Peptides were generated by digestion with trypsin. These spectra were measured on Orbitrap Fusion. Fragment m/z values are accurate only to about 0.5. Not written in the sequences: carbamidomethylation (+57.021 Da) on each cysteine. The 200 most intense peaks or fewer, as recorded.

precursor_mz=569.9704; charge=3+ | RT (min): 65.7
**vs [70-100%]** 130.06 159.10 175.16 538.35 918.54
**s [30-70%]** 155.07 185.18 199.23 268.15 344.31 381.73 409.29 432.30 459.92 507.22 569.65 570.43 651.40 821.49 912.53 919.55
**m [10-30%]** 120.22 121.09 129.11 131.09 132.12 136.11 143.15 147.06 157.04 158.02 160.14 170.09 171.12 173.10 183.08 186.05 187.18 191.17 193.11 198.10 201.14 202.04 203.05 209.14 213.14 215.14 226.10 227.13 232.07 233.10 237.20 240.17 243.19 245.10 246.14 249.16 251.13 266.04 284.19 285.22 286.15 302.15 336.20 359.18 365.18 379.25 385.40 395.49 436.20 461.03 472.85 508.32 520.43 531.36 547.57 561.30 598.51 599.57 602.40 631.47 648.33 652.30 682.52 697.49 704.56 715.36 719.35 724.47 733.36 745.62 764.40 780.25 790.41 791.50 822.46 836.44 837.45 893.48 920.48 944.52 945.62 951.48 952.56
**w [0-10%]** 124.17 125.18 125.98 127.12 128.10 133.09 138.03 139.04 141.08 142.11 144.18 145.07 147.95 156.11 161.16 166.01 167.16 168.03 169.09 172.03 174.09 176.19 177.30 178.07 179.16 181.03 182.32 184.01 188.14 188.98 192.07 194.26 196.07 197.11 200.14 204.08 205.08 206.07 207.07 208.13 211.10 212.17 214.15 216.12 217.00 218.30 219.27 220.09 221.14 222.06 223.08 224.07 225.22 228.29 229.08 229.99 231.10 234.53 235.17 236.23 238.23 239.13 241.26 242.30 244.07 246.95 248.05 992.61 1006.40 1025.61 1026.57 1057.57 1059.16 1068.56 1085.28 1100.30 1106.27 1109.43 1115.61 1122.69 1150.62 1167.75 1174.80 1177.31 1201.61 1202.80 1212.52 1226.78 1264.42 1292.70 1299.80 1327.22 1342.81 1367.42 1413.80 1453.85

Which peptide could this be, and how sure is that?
{"AAVHQPWPGLIEAYR": 0.99}

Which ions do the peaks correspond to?
125.18 [b2-H2O], 136.11 [imm(Y)], 143.15 [b2], 159.10 [imm(W)], 175.16 [y1], 242.30 [b3], 379.25 [b4], 409.29 [y3], 459.92 [y8++], 472.85 [b9++], 507.22 [b5], 508.32 [b5 isotope], 538.35 [y4], 651.40 [y5], 652.30 [y5 isotope], 764.40 [y6], 790.41 [b7], 821.49 [y7], 822.46 [y7 isotope], 918.54 [y8], 919.55 [y8 isotope], 944.52 [b9], 1057.57 [b10], 1201.61 [y10], 1299.80 [b12]